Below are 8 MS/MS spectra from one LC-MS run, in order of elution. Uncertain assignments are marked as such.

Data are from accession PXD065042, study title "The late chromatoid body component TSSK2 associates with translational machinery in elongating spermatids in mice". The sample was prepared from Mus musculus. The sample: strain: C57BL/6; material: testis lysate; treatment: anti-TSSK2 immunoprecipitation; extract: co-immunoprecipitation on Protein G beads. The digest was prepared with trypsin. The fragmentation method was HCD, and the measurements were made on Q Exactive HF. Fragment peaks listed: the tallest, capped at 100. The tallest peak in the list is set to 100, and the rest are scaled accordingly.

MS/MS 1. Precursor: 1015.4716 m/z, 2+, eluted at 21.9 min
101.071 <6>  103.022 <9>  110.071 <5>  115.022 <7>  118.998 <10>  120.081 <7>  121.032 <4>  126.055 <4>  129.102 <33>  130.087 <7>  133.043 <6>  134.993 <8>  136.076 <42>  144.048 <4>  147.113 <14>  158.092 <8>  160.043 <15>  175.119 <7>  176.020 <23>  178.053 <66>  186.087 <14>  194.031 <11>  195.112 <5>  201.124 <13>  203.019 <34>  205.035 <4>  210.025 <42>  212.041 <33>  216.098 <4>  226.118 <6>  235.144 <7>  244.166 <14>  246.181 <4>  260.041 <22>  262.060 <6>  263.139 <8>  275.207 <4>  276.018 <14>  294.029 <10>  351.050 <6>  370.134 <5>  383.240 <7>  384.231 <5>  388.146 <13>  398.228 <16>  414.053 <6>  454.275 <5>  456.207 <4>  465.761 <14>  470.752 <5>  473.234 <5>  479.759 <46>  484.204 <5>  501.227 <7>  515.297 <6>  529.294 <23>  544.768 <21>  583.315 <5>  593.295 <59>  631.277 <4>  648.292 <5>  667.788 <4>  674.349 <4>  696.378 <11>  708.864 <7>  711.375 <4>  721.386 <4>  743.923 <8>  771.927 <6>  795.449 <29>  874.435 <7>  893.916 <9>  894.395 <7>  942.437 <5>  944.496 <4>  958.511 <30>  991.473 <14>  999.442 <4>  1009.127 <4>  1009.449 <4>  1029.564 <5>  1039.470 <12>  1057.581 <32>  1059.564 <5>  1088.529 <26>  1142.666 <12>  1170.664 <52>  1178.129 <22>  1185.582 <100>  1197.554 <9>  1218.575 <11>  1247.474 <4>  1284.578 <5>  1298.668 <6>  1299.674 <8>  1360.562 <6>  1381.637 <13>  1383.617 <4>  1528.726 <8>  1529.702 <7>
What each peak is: 147.11 is y1 +K, 246.18 is y2 +V, 383.24 is y3 +H, 454.28 is y4 +A, 583.32 is y5 +E, 711.38 is y6 +Q, 874.44 is y7 +Y, 1218.58 is y10 +ESQ, 1381.64 is y11 +Y, 1528.73 is y12 +F, 186.09 is b2 +NA, 388.15 is b4 +SD, 501.23 is b5 +L, 648.29 is b6 +F, 129.10 is y1-H2O, 130.09 is y1-NH3, 370.13 is b4-H2O, 484.20 is b5-NH3, 631.28 is b6-NH3, 158.09 is a2, 473.23 is a5, 101.07 is imm(Q), 110.07 is imm(H), 120.08 is imm(F), 136.08 is imm(Y)
Call: NASDLFYESQYQEAHVK at M+1 (99%)
Elemental formula: C90H129N23O31
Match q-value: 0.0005
Order not fixed by the main ion series: N1-A2, S3-D4, E8-Q10

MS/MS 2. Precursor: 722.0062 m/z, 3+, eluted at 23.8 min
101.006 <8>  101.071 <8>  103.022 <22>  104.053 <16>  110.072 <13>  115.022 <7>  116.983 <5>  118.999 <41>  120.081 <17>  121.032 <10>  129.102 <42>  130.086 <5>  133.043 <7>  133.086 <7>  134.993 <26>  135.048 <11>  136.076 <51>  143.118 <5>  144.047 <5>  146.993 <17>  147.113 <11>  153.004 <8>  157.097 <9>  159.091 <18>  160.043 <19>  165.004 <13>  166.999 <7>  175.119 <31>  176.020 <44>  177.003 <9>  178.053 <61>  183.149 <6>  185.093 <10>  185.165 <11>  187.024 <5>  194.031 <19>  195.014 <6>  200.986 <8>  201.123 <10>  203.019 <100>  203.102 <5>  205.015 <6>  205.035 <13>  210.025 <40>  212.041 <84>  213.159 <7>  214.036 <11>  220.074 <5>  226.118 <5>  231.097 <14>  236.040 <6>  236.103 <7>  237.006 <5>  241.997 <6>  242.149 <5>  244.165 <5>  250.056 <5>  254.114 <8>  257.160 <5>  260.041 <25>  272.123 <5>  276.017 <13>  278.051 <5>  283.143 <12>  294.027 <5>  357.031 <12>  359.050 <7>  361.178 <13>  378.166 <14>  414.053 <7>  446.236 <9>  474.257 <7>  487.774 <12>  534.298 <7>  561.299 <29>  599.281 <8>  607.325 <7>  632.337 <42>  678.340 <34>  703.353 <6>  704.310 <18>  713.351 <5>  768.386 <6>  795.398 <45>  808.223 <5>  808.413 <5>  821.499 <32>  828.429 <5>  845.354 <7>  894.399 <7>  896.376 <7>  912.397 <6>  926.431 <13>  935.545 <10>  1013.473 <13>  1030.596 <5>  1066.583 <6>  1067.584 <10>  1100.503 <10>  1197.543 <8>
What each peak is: 175.12 is y1 +R, 361.18 is y3 +GE, 561.30 is y5 +SL, 632.34 is y6 +A, 795.40 is y7 +Y, 926.43 is y8 +M, 1013.47 is y9 +S, 1100.50 is y10 +S, 1197.54 is y11 +P, 599.28 is y11^2, 133.04 is a1, 101.07 is imm(Q), 104.05 is imm(M), 136.08 is imm(Y)
Call: C(cam)DIKMTQSPSSMYASLGER at M+3 (90%)
Elemental formula: C88H145N25O32S3
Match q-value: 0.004
Order not fixed by the main ion series: C1-S8, S15-L16, G17-E18

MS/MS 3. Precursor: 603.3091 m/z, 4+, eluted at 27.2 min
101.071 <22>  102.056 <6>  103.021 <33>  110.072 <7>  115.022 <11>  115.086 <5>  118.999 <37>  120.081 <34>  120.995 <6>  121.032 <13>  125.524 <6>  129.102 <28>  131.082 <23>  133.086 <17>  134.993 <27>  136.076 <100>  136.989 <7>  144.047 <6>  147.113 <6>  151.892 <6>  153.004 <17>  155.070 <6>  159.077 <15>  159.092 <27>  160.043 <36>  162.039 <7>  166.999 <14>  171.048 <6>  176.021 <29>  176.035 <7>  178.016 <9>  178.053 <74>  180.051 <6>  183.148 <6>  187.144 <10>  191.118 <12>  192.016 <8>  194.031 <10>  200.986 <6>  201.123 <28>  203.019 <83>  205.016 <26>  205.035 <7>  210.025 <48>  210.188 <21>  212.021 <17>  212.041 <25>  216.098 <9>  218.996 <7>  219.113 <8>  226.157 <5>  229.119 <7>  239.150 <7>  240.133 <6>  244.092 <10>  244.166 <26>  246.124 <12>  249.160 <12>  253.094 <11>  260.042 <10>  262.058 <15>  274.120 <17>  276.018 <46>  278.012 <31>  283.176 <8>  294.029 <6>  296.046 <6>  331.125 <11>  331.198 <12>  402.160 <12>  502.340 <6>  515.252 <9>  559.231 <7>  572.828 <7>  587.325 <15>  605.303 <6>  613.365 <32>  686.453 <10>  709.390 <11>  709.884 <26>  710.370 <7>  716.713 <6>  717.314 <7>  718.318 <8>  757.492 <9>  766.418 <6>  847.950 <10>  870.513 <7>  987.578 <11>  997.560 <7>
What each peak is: 147.11 is y1 +K, 244.17 is y2 +P, 331.20 is y3 +S, 613.37 is y6 +PGK, 870.51 is y8 +Q(deam)K, 709.88 is y12^2, 766.42 is y13^2 +L, 847.95 is y14^2 +Y, 159.08 is b2 +AS, 402.16 is b4 +QD, 515.25 is b5 +I, 129.10 is y1-H2O, 226.16 is y2-H2O, 131.08 is a2, 283.18 is int(KPG), 331.13 is int(SQD), 101.07 is imm(Q), 120.08 is imm(F), 136.08 is imm(Y), 159.09 is imm(W)
Call: ASQDINSYLSWFQQ(deam)KPGKSPK (60%); else ASQDINSYLSWFQ(deam)QKPGKSPK (15%); else ASQDIN(deam)SYLSWFQQKPGKSPK (10%); else ASQDINSYLSWFQQKPGKSPK at M+1 (5%)

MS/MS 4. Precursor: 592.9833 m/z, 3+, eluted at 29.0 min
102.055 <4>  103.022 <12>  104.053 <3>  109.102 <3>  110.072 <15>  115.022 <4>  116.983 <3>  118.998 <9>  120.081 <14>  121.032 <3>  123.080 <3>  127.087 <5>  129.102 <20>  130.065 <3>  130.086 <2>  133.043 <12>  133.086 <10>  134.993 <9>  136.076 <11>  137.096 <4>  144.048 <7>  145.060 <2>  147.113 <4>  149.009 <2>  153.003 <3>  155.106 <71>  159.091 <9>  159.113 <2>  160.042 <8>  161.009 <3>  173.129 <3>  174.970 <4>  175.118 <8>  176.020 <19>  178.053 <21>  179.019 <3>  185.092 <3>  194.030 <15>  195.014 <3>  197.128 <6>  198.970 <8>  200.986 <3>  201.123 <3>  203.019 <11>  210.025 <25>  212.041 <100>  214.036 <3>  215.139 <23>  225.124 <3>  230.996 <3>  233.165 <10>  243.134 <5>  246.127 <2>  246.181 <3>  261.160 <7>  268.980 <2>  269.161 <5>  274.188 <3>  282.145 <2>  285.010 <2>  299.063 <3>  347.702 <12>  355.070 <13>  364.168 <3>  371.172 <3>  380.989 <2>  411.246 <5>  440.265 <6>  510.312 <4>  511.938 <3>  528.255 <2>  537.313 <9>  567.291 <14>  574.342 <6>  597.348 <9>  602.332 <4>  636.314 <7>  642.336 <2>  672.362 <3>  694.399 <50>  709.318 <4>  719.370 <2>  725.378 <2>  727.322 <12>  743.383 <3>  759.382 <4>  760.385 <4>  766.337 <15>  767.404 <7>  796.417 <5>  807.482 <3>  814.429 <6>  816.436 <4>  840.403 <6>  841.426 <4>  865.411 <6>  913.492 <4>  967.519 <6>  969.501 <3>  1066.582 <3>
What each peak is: 175.12 is y1 +R, 274.19 is y2 +V, 411.25 is y3 +H, 510.31 is y4 +V, 597.35 is y5 +S, 694.40 is y6 +P, 347.70 is y6^2, 807.48 is y7 +L, 967.52 is y8 +C(cam), 1066.58 is y9 +V, 767.40 is y13^2, 511.94 is y13^3, 243.13 is b2 +EL, 225.12 is b2-H2O, 102.06 is a1, 215.14 is a2, 282.15 is int(PPS), 371.17 is int(PSW), 567.29 is int(PPSWV), 727.32 is int(PPSWVC(cam)), 110.07 is imm(H), 133.04 is imm(C(cam)), 159.09 is imm(W)
Call: ELPPSWVC(cam)LPSVHVR at M+1 (99%)
Elemental formula: C81H126N22O21S
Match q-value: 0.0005
Order not fixed by the main ion series: E1-L2, P3-W6

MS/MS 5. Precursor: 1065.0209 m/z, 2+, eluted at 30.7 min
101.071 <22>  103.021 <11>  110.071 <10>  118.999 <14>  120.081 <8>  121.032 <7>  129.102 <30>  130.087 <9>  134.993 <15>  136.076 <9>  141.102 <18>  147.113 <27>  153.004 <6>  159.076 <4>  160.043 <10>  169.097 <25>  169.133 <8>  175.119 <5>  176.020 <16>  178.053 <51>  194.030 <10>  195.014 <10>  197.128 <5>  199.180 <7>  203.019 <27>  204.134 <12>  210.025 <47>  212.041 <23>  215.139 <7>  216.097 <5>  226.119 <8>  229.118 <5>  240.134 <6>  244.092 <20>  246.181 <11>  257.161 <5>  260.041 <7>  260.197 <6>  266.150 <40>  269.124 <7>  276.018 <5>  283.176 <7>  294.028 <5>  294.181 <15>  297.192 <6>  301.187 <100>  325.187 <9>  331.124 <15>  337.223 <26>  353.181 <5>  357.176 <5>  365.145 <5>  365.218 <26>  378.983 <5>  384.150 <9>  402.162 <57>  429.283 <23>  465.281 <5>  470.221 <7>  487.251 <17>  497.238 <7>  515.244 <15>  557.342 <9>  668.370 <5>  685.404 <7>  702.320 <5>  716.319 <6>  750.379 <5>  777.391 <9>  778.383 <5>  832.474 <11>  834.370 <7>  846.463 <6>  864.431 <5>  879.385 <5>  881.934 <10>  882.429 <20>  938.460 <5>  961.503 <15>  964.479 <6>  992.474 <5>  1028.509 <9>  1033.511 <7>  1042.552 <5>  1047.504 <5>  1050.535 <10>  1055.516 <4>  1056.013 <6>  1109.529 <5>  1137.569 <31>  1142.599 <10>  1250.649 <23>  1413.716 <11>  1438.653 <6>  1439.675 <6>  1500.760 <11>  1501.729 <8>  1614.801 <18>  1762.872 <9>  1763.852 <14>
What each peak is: 147.11 is y1 +K, 204.13 is y2 +G, 301.19 is y3 +P, 429.28 is y4 +K, 557.34 is y5 +Q, 685.40 is y6 +Q, 832.47 is y7 +F, 1050.54 is y8 +W(diox), 1137.57 is y9 +S, 1250.65 is y10 +L, 1413.72 is y11 +Y, 1500.76 is y12 +S, 1614.80 is y13 +N, 864.43 is y14^2 +I, 159.08 is b2 +AS, 402.16 is b4 +QD, 515.24 is b5 +I, 716.32 is b7 +NS, 879.39 is b8 +Y, 992.47 is b9 +L, 129.10 is y1-H2O, 130.09 is y1-NH3, 283.18 is y3-H2O, 668.37 is y6-NH3, 1033.51 is y8-NH3, 269.12 is b3-H2O, 384.15 is b4-H2O, 497.24 is b5-H2O, 487.25 is a5, 964.48 is a9, 1056.01 is precursor-H2O^2, 331.12 is int(SQD), 357.18 is int(QDI), 365.15 is int(NSY), 101.07 is imm(Q), 120.08 is imm(F), 136.08 is imm(Y)
Call: ASQDINSYLSW(diox)FQQKPGK (90%)
Elemental formula: C95H141N25O31
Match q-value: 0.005
Order not fixed by the main ion series: A1-S2, Q3-D4

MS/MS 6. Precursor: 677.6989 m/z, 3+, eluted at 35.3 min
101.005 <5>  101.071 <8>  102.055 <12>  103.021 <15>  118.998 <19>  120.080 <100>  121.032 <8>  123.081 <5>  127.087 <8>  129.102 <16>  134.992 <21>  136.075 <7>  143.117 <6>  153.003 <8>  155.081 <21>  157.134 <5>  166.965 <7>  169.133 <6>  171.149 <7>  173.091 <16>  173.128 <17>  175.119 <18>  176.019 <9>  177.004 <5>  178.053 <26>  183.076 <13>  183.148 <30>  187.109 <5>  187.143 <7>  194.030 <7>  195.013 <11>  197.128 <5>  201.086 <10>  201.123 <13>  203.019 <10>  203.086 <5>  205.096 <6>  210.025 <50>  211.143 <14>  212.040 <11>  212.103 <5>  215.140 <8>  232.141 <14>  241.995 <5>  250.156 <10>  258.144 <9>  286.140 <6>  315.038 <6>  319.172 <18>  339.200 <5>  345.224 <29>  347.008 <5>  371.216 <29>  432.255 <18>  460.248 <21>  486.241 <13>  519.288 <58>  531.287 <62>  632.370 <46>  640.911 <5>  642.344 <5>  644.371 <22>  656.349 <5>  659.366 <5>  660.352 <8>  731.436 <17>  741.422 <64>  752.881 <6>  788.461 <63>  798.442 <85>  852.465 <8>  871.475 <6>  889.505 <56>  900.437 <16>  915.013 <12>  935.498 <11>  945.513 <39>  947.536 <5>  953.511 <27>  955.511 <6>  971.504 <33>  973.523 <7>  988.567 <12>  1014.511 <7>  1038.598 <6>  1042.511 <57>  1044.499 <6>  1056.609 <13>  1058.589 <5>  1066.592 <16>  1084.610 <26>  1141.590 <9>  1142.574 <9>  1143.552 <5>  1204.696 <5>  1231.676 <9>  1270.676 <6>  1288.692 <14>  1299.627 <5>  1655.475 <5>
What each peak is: 175.12 is y1 +R, 232.14 is y2 +G, 319.17 is y3 +S, 432.26 is y4 +L, 519.29 is y5 +S, 632.37 is y6 +L, 731.44 is y7 +V, 788.46 is y8 +G, 889.51 is y9 +T, 988.57 is y10 +V, 187.11 is b2 +SV, 900.44 is b8, 486.24 is b9^2 +A, 1042.51 is b10 +A, 1141.59 is b11 +V, 1014.51 is a10, 258.14 is int(VTG), 102.06 is imm(E)
Call: SVDRALEEAAVTGVLSLSGR at M+1 (99%)
Elemental formula: C85H148N26O31
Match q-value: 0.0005
Order not fixed by the main ion series: S1-V2, D3-E8

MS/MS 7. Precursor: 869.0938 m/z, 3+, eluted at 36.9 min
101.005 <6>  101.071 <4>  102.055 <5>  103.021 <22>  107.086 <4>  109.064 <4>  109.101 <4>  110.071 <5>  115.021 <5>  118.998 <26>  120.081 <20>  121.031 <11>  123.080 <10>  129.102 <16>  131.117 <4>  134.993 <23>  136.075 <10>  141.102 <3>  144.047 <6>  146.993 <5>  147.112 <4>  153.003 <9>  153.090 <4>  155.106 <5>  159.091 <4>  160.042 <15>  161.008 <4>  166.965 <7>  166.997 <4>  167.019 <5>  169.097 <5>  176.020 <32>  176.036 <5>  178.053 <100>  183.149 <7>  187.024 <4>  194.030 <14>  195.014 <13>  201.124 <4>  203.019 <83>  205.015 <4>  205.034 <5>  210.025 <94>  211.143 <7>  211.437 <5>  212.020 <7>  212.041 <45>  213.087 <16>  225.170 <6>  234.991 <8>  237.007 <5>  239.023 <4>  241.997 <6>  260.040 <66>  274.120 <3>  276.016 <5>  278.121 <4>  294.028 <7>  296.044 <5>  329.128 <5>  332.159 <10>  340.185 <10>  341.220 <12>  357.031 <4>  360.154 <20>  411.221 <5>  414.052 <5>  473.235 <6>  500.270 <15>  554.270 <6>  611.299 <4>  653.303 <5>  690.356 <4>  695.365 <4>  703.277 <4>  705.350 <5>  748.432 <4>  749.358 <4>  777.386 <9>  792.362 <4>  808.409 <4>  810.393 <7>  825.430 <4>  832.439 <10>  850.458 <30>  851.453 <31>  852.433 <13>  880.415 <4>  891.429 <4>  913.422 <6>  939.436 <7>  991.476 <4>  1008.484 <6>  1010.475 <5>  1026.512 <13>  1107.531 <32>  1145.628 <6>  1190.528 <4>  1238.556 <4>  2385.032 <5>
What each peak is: 147.11 is y1 +K, 695.37 is y7, 810.39 is y8 +N(deam), 939.44 is y9 +E, 1010.48 is y10 +A, 1107.53 is y11 +P, 554.27 is y11^2, 703.28 is b8, 913.42 is b10 +PL, 1026.51 is b11 +L, 129.10 is y1-H2O, 109.06 is y2-NH3^2, 1008.48 is b11-H2O, 102.06 is imm(E), 120.08 is imm(F)
Call: SPASESGSPLLPDFLPAEN(deam)GGFLSSK (55%)

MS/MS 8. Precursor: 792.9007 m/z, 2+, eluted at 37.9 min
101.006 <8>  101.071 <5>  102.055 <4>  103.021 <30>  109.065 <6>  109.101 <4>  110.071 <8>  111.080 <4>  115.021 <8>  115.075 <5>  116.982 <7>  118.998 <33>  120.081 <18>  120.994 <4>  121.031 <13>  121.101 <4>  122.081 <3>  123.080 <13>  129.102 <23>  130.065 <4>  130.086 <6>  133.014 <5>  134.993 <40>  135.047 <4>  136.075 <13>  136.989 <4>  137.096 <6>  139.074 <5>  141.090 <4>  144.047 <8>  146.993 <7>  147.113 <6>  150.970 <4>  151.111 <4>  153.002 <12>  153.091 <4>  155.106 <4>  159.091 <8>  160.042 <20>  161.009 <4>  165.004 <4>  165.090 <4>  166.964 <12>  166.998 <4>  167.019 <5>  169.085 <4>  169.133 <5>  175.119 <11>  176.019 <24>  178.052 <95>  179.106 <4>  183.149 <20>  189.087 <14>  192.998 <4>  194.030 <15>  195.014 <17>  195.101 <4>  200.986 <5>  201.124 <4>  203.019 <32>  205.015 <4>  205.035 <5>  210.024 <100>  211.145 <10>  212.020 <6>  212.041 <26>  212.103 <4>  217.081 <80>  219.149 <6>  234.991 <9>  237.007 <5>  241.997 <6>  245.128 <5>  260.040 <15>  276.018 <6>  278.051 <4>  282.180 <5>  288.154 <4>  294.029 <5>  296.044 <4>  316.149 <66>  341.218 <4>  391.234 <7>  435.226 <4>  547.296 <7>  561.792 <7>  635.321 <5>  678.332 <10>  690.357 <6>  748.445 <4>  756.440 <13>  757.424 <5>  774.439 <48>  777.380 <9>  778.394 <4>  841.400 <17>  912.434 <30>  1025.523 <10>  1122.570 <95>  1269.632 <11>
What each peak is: 175.12 is y1 +R, 547.30 is y4 +SWV, 678.33 is y5 +M, 841.40 is y6 +Y, 912.43 is y7 +A, 1025.52 is y8 +I, 1122.57 is y9 +P, 561.79 is y9^2, 1269.63 is y10 +F, 635.32 is y10^2, 217.08 is b2 +SE, 316.15 is b3 +V, 189.09 is a2, 288.15 is a3, 282.18 is int(PIA), 102.06 is imm(E), 120.08 is imm(F), 136.08 is imm(Y), 159.09 is imm(W)
Call: SEVFPIAYMSWVR (99%)
Elemental formula: C75H109N17O19S
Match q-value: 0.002
Specificity: one end was not made by the enzyme
Order not fixed by the main ion series: S1-E2, S10-V12